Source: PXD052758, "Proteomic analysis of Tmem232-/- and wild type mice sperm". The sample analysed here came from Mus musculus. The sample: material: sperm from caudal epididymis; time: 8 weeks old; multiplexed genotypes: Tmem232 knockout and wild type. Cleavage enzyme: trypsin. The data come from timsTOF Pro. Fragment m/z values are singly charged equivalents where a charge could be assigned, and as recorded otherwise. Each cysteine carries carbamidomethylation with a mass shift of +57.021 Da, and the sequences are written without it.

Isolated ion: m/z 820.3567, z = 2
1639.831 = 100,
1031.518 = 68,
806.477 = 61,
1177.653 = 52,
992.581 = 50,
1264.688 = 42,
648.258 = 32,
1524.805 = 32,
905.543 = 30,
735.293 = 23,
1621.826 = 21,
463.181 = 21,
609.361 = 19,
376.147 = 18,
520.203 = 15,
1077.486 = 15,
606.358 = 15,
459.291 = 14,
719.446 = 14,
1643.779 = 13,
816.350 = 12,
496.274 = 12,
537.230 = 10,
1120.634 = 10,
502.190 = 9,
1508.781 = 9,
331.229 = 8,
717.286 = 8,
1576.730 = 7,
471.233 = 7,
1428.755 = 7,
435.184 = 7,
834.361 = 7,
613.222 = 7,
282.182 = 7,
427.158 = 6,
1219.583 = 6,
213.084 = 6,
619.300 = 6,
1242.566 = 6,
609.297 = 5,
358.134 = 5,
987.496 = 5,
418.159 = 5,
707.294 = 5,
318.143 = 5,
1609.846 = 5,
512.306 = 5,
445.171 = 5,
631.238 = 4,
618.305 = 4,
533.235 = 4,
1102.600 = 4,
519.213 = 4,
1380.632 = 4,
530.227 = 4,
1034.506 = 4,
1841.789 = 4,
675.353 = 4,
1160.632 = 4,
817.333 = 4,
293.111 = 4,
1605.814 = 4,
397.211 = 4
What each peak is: y7 = 834.36, b4 = 471.23, b5 +F = 618.31, b11 = 1242.57, y2-H2O = 293.11, y7-H2O = 816.35, b10-H2O = 1077.49
Possible sequences:
1) SVFHFMGTSTFSEY - moderate, 80%